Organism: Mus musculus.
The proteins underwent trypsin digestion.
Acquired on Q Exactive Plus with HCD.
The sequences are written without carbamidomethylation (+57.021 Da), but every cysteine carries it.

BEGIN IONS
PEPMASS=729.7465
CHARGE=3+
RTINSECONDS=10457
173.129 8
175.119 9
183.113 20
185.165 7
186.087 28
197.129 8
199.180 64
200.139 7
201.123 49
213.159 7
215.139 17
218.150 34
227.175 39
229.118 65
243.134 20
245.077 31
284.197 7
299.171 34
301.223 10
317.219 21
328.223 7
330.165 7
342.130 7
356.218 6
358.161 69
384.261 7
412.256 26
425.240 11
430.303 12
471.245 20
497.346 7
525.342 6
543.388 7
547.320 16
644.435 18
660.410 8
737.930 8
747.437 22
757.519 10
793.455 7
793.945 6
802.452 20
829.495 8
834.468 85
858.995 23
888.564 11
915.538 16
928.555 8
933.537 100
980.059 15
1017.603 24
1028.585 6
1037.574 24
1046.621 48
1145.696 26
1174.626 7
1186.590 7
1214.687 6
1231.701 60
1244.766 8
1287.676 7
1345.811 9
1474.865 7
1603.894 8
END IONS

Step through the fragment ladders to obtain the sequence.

The 3+ precursor ion, m/z 729.7465, has neutral mass 2186.218 Da.

y ions read from the C-terminal end; the starting point is water plus a proton (19.018):
y2 218.150: +199.132 = a gap that fits A + K (order open)
y3 317.219: +99.069 = V
y4 430.303: +113.084 = L/I
y5 543.388: +113.085 = L/I
y6 644.435: +101.047 = T
y7 757.519: +113.084 = L/I
y8 888.564: +131.045 = M
y9 1017.603: +129.039 = E
y10 1145.696: +128.093 = K
y11 1244.766: +99.070 = V
y12 1345.811: +101.045 = T
y13 1474.865: +129.054 = E
y14 1603.894: +129.029 = E
Whole peptide (MH+) minus the last y ion: 583.33 = an unassigned stretch

b series | from N-terminus | start H+ (1.007):
b2 229.118: +228.111 = a gap that fits D + L/I, or E + V, or M + P (order open)
b3 358.161: +129.043 = E
b4 471.245: +113.084 = L/I

Between the cleavages of b 471.245 and y 1603.894, by the precursor mass: 113.09 = L/I

Together the steps give [228.111]ELLEETVKEMLTLLV[199.132], with each open stretch written as its mass. L = Leu or Ile.

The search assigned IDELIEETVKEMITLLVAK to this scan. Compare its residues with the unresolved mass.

228.111: ID, 228.111 by calculation
199.132: AK, 199.132 by calculation
Calculated mass 2186.212 Da; observed 2186.218 Da.

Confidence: 99%
Identified fragments: 218.15 (y2); 317.22 (y3); 430.30 (y4); 543.39 (y5); 644.44 (y6); 757.52 (y7); 888.56 (y8); 1017.60 (y9); 1145.70 (y10); 1244.77 (y11); 1345.81 (y12); 1474.87 (y13); 737.93 (y13 2+); 1603.89 (y14); 802.45 (y14 2+); 859.00 (y15 2+); 915.54 (y16 2+); 980.06 (y17 2+); 1037.57 (y18 2+); 229.12 (b2); 358.16 (b3); 471.25 (b4); 200.14 (y2-H2O); 793.46 (y14-H2O 2+); 793.95 (y14-NH3 2+); 201.12 (a2); 330.17 (a3); 185.17 (internal-LV-CO); 197.13 (internal-IT-H2O); 213.16 (internal-LV); 215.14 (internal-IT); 243.13 (internal-EL); 245.08 (internal-DE); 328.22 (internal-ITL); 356.22 (internal-ELI)
Apparently also in the isolation window: LIGQIVSSITASLR (2+), giving 175.12 (y1); 227.18 (b2); 284.20 (b3); 412.26 (b4); 525.34 (b5); 547.32 (y5); 747.44 (y7); 834.47 (y8); 933.54 (y9); 1046.62 (y10); 1231.70 (y12)